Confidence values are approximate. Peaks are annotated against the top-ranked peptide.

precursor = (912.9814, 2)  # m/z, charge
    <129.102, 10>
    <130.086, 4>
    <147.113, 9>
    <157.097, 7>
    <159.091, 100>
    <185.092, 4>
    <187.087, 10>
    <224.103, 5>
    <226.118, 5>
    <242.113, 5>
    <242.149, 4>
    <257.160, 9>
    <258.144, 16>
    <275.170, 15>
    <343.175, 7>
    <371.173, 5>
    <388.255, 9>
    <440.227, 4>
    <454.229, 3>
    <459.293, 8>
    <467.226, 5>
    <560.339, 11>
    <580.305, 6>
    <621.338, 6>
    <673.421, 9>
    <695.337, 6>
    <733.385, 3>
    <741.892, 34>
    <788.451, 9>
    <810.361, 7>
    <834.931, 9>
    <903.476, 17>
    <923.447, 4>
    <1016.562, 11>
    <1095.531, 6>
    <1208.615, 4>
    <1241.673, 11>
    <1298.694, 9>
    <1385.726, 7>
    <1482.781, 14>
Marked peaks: y(1) (147.11) | y(2) (275.17) | y(3) (388.26) | y(4) (459.29) | y(5) (560.34) | y(6) (673.42) | y(7) (788.45) | y(8) (903.48) | y(9) (1016.56) | y(11) (1241.67) | y(11) 2+ (621.34) | y(12) (1298.69) | y(13) (1385.73) | y(14) (1482.78) | y(14) 2+ (741.89) | y(15) 2+ (834.93) | b(2) (157.10) | b(3) (343.18) | b(4) (440.23) | y(1)-NH3 (130.09) | y(2)-H2O (257.16) | y(2)-NH3 (258.14) | y(14)-NH3 2+ (733.39) | a(2) (129.10) | PS internal (185.09) | PSG-H2O internal (224.10) | PQ internal (226.12) | PSG internal (242.11) | QL internal (242.15) | WPS internal (371.17) | PQLD internal (454.23) | PSGPQ internal (467.23) | PSGPQL internal (580.31) | W immonium (159.09)
Possible peptides:
* GVWPSGPQLDDITAIQK: 0.99
Calculated monoisotopic mass: 1823.9418 Da | Mass error: +3.6 ppm | Matched intensity: 91% | Bonds covered: 14 of 16 | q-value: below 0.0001

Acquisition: Protein cleavage by trypsin. The instrument in this experiment was Q Exactive; ions were fragmented by HCD.